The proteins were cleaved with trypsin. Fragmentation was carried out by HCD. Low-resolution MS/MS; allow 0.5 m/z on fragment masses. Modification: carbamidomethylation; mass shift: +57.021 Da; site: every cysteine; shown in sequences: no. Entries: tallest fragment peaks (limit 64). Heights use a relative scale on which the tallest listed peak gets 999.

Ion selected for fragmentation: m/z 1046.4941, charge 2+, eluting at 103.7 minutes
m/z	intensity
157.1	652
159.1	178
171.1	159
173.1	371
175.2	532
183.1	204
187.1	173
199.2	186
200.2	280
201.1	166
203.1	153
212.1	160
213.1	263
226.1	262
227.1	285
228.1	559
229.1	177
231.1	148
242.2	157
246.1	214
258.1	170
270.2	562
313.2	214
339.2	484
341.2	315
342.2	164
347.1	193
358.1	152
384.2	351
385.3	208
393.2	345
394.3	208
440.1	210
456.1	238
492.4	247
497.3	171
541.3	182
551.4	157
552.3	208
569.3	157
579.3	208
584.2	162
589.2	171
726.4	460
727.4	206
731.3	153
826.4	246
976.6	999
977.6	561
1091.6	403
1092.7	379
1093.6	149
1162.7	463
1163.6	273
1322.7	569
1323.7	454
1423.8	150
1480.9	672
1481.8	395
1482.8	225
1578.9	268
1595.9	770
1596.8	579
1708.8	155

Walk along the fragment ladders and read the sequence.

Precursor m/z 1046.4941 at 2+ works out to 2090.974 Da neutral mass.

y series (read from the C-terminus; start 19.018, water plus a proton):
y1 175.2: +156.2 = R
y2 246.1: +70.9 = A
y3 393.2: +147.1 = F
y4 492.4: +99.2 = V
y6 726.4: +234.0 = a gap that fits A + Y, or F + S, or H + P, or M(+15.99) + S (order open)
y8 976.6: +250.2 = a gap that fits H + L/I, or S + Y (order open)
y9 1091.6: +115.0 = D
y10 1162.7: +71.1 = A
y11 1322.7: +160.0 = C(+57.02)
y12 1423.8: +101.1 = T
y13 1480.9: +57.1 = G
y14 1595.9: +115.0 = D
y15 1708.8: +112.9 = L/I
Last y -> MH+ (whole peptide): 383.2 = an unread stretch

For the b series, read from the N-terminus and start from a proton (1.007):
b 157.1: +156.1 = a gap that fits R, or G + V (order open)
b 270.2: +113.1 = L/I
b 384.2: +114.0 = N
b 497.3: +113.1 = L/I

Sequence with mass gaps: {156.1}LNLDGTCAD{250.2}{234.0}VFAR. Leu and Ile weigh the same, so both are written L.

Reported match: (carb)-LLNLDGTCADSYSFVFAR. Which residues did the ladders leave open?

- (carb)-L: calculated 156.090, observed 156.1
- SY: calculated 250.095, observed 250.2
- SF: calculated 234.100, observed 234.0
The peptide's calculated mass is 2090.973 Da.

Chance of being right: 85%
Peaks accounted for:
175.2: y1
246.1: y2
393.2: y3
492.4: y4
726.4: y6
976.6: y8
1091.6: y9
1162.7: y10
1322.7: y11
1423.8: y12
1480.9: y13
1595.9: y14
1708.8: y15
157.1: b1
270.2: b2
384.2: b3
497.3: b4
228.1: y2-H2O
242.2: a2
727.4: y6 M+1
977.6: y8 M+1
1163.6: y10 M+1
1323.7: y11 M+1
1481.8: y13 M+1
1596.8: y14 M+1